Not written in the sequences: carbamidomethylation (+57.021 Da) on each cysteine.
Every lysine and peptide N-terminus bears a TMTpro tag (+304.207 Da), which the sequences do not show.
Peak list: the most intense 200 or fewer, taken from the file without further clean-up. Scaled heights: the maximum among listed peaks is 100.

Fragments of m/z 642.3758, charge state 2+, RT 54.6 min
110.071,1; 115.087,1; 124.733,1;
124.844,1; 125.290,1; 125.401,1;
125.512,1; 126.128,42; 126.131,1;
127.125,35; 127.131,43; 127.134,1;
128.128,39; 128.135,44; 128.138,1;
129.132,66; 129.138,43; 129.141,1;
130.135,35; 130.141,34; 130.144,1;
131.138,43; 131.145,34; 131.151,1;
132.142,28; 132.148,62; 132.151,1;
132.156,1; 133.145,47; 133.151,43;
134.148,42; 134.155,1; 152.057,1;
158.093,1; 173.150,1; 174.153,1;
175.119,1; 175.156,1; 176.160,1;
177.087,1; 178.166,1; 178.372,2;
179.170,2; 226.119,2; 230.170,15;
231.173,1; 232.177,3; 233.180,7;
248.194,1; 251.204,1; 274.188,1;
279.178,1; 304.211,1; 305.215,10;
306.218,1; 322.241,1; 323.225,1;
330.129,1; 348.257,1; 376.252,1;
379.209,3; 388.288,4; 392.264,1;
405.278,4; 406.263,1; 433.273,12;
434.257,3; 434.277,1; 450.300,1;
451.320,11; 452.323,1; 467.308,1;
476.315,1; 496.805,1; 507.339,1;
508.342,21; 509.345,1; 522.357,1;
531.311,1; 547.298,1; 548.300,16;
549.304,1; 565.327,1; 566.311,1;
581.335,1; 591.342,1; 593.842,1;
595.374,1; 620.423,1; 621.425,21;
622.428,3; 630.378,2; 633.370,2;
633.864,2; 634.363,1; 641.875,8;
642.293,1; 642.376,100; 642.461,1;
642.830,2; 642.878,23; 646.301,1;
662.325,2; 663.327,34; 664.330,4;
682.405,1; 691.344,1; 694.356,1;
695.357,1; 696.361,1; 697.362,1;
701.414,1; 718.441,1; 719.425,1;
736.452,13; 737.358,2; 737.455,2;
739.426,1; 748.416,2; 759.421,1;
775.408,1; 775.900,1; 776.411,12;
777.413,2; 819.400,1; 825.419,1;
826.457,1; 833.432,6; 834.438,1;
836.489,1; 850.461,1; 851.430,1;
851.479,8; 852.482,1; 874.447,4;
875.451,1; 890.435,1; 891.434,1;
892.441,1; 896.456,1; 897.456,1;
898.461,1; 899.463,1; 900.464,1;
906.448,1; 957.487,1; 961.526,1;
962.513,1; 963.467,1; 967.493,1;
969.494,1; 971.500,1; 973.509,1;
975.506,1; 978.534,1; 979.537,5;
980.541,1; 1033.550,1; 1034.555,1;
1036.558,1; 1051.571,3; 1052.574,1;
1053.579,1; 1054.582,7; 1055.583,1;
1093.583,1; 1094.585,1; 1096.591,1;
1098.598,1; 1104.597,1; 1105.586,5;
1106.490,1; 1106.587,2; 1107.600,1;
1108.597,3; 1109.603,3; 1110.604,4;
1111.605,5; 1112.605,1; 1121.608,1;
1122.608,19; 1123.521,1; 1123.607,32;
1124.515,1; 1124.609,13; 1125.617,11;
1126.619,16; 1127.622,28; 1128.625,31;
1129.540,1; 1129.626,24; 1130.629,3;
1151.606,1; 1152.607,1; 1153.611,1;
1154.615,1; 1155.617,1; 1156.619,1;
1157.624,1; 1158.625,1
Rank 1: GADDVAK, 0.95
Molecular formula: C43[13C]14H96N10[15N]4O18
Theoretical neutral mass: 1282.7378 Da
Precursor mass error: -0.6 ppm
Source protein: Cytoskeleton-associated protein 4 (Ckap4, Q8BMK4)
Organism: Mus musculus
Annotation: tag reporter 126.128, tag reporter 126.131, tag reporter 127.125, tag reporter 127.131, tag reporter 127.134, tag reporter 128.128, tag reporter 128.135, tag reporter 128.138, tag reporter 129.132, tag reporter 129.138, tag reporter 129.141, tag reporter 130.135, tag reporter 130.141, tag reporter 130.144, tag reporter 131.138, tag reporter 131.145, tag reporter 131.151, tag reporter 132.142, tag reporter 132.148, tag reporter 132.151, tag reporter 133.145, tag reporter 133.151, tag reporter 134.148, tag reporter 134.155, whole tag 305.215, whole tag iso1 306.218, int. DDV 330.129, a2 405.278, b2 433.273, b2 iso1 434.277, y1 451.320, y1 iso1 452.323, y2 522.357, b3 548.300, b3 iso1 549.304, y3 621.425, y3 iso1 622.428, precursor-H2O++ 633.370, precursor-NH3++ 633.864, precursor-NH3++ iso1 634.363, precursor++ 642.376, precursor++ iso1 642.878, b4 663.327, b4 iso1 664.330, y4-H2O 718.441, y4-NH3 719.425, y4 736.452, y4 iso1 737.455, b6 833.432, b6 iso1 834.438, y5 851.479, y5 iso1 852.482

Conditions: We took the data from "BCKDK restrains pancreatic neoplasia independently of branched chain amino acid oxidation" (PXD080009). Sample from Mus musculus. Sample details: material: pancreas tissue; extract: phosphopeptide enrichment (Fe-NTA). Proteolytic enzyme: trypsin. The measurements used Orbitrap Fusion Lumos as the mass spectrometer and HCD for fragmentation.